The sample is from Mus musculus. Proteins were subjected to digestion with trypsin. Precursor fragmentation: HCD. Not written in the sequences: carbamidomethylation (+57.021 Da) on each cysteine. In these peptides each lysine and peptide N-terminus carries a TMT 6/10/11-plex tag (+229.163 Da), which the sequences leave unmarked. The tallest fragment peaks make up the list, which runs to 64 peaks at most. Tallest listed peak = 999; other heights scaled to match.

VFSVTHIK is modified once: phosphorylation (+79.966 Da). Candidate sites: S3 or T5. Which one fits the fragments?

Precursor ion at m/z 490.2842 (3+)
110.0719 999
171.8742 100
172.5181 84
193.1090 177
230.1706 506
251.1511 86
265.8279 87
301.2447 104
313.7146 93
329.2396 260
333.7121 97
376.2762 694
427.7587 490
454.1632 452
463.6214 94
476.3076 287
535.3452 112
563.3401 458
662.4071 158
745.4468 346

Modified at T5: VFSVT[Phospho]HIK. Modification at T5 explains b3 at 563.3401 and b4 at 662.4071; modification at S3 does not.

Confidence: 99%
Annotation:
376.2762 y1 +K
313.7146 y3++ +HI
329.2396 b1 +V
476.3076 b2 +F
563.3401 b3 +S
662.4071 b4 +V
745.4468 b5-H3PO4
301.2447 a1
535.3452 a3
251.1511 int HI
110.0719 Imm-H
230.1706 cleaved tag